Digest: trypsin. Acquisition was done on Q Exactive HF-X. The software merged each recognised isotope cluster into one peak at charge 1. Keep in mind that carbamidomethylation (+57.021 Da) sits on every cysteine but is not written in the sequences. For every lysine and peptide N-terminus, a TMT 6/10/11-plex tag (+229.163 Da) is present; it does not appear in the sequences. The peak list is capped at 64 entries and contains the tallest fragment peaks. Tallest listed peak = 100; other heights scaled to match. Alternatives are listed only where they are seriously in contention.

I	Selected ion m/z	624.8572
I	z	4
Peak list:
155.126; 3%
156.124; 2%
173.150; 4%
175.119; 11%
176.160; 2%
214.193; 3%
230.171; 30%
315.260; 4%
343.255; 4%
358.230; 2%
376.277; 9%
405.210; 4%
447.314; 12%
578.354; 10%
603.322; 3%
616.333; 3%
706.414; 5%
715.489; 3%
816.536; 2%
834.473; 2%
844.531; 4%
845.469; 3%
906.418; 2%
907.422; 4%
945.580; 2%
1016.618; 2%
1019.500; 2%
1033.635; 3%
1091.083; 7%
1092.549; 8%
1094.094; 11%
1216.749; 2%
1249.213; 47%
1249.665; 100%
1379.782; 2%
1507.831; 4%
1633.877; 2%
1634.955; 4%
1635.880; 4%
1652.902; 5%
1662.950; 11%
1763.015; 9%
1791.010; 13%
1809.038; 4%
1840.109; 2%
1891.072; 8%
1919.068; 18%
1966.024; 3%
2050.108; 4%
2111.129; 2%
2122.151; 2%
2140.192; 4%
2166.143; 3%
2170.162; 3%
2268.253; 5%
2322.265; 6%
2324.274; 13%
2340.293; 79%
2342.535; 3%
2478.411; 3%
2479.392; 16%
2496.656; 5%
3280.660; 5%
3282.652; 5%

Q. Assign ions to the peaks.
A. intact tag 230.17, b10 1919.07, b9 1791.01, y2 447.31, b8 1662.95, y3 578.35, a9 1763.02, y1 376.28, a10 1891.07, y10 1652.90, y4 706.41, b3 844.53, a8 1634.96, b11 2050.11, b2 715.49, b4 945.58, b5 1016.62, b1 358.23, y12-NH3 2122.15, y5 834.47, a3 816.54

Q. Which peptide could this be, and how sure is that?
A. QKETAKCEQQMAK
Probability: 0.99

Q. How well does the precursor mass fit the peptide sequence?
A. The deviation from the calculated m/z of 624.8576 is -0.6 ppm.